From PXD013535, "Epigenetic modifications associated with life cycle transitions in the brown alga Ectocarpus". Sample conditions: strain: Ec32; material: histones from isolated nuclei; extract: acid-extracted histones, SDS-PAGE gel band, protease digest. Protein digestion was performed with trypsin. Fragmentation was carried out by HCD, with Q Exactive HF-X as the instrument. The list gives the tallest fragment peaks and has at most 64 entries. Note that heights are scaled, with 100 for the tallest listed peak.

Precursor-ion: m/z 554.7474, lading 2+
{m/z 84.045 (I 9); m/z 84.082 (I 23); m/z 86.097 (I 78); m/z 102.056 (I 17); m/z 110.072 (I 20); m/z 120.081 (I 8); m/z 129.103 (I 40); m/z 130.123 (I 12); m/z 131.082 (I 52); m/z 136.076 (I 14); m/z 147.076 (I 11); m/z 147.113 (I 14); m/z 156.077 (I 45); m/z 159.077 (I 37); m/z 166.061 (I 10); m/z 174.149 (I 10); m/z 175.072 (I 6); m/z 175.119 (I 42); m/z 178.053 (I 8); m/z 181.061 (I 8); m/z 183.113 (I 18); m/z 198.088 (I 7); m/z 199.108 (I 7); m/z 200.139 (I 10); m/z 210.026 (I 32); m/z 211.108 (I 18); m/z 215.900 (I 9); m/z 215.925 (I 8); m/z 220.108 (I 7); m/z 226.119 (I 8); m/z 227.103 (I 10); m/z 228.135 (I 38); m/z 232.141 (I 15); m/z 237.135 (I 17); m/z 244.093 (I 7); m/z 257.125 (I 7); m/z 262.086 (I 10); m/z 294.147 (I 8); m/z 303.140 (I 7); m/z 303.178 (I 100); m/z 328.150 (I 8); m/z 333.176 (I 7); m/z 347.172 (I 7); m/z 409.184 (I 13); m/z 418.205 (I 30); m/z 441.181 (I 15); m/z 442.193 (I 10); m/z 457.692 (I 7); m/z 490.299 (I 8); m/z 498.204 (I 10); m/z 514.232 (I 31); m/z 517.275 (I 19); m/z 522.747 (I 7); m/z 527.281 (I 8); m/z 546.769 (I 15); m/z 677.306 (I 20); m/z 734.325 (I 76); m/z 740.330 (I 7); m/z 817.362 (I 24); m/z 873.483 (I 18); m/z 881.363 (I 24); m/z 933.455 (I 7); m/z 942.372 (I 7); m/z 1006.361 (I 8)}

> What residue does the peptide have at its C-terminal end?
Arginine, i.e. R.

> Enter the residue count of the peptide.
9 residues.

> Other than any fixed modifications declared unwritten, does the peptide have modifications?
Yes, it bears oxidation on M3 and carbamidomethylation on C5.

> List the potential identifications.
LNM(ox)GC(cam)VDQR (99%)

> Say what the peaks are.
[(175.119, "y1 +R"), (303.178, "y2 +Q"), (418.205, "y3 +D"), (517.275, "y4 +V"), (677.306, "y5 +C(cam)"), (734.325, "y6 +G"), (881.363, "y7 +M(ox)"), (441.181, "y7++"), (498.204, "y8++ +N"), (228.135, "b2 +LN"), (817.362, "y7-CH4SO"), (409.184, "y7-CH4SO++"), (211.108, "b2-NH3"), (200.139, "a2"), (347.172, "a3"), (522.747, "precursor-CH4SO++"), (244.093, "internal-DQ"), (262.086, "internal-NM(ox)"), (84.045, "imm. Q-NH3"), (86.097, "imm. L/I")]

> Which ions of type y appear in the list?
y1, y2, y3, y4, y5, y6, y7 and y8.

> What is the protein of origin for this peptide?
Ubiquitin conjugating enzyme (Esi_0026_0130, D8LJN5), residues 89 to 97.

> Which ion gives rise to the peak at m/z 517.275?
That's y4 at m/z 517.275, in other words the last 4 residues (VDQR), charge 1+.

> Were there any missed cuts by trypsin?
None present.